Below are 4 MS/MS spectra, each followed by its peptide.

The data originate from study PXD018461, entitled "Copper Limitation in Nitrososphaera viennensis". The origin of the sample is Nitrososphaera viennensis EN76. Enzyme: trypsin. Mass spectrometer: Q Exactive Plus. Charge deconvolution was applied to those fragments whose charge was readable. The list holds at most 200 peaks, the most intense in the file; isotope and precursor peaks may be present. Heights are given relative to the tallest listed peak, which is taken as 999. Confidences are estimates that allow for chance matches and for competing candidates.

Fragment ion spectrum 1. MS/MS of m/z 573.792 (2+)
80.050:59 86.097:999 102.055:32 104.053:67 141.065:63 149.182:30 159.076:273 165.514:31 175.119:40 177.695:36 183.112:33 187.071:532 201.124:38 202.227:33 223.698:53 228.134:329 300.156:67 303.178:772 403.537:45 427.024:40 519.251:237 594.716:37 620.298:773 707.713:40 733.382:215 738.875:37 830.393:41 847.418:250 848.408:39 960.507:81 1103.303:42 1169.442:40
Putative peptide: GELNLTTDQR
Probability: 99%
Molecular formula: C46H79N15O19; Residues whose order the peaks leave open: G1-E2, T7-D8
Peak identities: y1 175.119, y2 303.178, y4 519.251, y5 620.298, y6 733.382, y7 847.418, y8 960.507, b2 187.071, b3 300.156, y7-NH3 830.393, a2 159.076, int LN 228.134, imm L/I 86.097, imm E 102.055

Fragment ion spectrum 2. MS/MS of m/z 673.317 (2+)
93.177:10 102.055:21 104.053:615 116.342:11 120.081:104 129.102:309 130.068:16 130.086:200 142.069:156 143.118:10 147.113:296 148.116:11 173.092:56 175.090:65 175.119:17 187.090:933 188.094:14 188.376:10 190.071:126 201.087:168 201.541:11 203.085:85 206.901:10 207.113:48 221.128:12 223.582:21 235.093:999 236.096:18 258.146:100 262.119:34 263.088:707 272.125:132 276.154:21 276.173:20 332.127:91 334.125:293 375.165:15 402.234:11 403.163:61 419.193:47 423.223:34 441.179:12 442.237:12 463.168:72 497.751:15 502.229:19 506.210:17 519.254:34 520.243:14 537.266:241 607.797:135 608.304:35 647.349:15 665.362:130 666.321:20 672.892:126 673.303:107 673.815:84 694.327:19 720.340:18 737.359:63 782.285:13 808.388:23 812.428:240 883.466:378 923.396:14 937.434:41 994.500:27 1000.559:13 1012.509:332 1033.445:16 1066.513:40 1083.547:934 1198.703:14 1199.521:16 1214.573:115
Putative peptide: MMAEAFKNFEK
Probability: 99%
Molecular formula: C60H92N14O17S2; Residues whose order the peaks leave open: none
Peak identities: y1 147.113, y2 276.154, y3 423.223, y4 537.266, y5 665.362, y6 812.428, y7 883.466, y7^2+ 442.237, y8 1012.509, y9 1083.547, y10^2+ 607.797, b2 263.088, b3 334.125, b4 463.168, b10 1199.521, y1-H2O 129.102, y1-NH3 130.086, y2-H2O 258.146, y4-H2O 519.254, y4-NH3 520.243, y5-H2O 647.349, y8-H2O 994.500, y8-H2O^2+ 497.751, y9-NH3 1066.513, a2 235.093, int AE-CO 173.092, int MA-CO 175.090, int AE 201.087, int MA 203.085, int NF 262.119, int AEA 272.125, int MAE 332.127, int MAEA 403.163, int AEAF 419.193, imm E 102.055, imm M 104.053, imm F 120.081, y1 iso1 148.116, a2 iso1 236.096

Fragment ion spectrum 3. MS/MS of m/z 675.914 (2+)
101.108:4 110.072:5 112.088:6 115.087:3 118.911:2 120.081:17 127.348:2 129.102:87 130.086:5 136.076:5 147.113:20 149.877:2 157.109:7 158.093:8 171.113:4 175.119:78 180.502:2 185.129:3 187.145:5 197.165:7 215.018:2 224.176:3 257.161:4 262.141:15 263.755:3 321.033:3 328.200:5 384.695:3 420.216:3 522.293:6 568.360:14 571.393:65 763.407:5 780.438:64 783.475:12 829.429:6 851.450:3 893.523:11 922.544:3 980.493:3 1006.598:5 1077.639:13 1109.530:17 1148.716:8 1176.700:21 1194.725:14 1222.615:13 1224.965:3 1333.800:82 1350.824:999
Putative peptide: RIGIQPDIIAVR
Probability: 99%
Molecular formula: C60H107N19O16; Residues whose order the peaks leave open: I2-Q5, P6-D7
Peak identities: y1 175.119, y5 571.393, y7 783.475, y11 1194.725, b5 568.360, b7 780.438, b8 893.523, b9 1006.598, b10 1077.639, y1-H2O 157.109, y1-NH3 158.093, y2-NH3 257.161, y3-NH3 328.200, b7-NH3 763.407, p 1350.824, imm R-NH3 112.088

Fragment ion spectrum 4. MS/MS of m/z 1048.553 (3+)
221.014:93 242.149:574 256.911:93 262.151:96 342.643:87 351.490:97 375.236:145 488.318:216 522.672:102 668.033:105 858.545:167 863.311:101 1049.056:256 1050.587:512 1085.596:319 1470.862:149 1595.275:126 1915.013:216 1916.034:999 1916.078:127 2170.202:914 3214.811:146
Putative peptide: AVASSSGSNNVAAISGWNLQNEKGTLVILSR
Probability: 90%
Molecular formula: C134H223N41O46; Residues whose order the peaks leave open: A1-A3, S4-V11, A12-I14, S15-N18, L19-K23, G24-V27, S30-R31
Peak identities: y2 262.151, y3 375.236, y4 488.318, y8 858.545, y13 1470.862, y17 1915.013, y20 2170.202, y20^2+ 1085.596, b3 242.149